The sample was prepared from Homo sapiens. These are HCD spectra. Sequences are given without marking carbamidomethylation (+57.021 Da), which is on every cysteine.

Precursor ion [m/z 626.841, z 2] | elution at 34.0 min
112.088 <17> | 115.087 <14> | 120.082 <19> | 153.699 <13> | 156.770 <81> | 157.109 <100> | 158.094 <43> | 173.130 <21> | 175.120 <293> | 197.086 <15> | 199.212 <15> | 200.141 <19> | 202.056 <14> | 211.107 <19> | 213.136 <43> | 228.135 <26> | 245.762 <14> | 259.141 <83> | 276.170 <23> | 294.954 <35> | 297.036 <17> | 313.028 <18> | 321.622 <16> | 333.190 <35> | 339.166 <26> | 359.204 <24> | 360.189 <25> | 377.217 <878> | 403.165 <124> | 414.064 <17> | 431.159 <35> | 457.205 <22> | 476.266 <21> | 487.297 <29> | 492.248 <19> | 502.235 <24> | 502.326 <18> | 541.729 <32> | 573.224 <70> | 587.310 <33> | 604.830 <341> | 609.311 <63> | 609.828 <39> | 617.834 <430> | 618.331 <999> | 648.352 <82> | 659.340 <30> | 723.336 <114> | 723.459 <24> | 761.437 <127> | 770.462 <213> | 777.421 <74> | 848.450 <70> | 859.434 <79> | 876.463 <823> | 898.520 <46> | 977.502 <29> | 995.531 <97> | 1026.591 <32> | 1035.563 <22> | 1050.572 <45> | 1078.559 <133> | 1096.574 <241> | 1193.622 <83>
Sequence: RTFATALDTTR
Confidence: 99%
Not ruled out: -
Mods: none | Elemental formula: C53H89N17O18 | Monoisotopic mass: 1251.6571 Da | From protein: HAUS augmin-like complex subunit 8 (HAUS8, Q9BT25) | Residues: 234-244 | Species: Homo sapiens | Precursor neutral mass: 1251.667 Da
Fragment assignments: 175.12: y1, 276.17: y2, 377.22: y3, 492.25: y4, 777.42: y7, 848.45: y8, 995.53: y9, 1096.57: y10, 476.27: b4, 648.35: b6, 761.44: b7, 876.46: b8, 977.50: b9, 1078.56: b10, 157.11: y1-H2O, 158.09: y1-NH3, 259.14: y2-NH3, 359.20: y3-H2O, 360.19: y3-NH3, 587.31: y5-H2O, 659.34: y6-NH3, 859.43: b8-NH3, 1050.57: a10, 617.83: precursor-H2O^2, 618.33: precursor-NH3^2, 112.09: R-NH3 immonium, 120.08: F immonium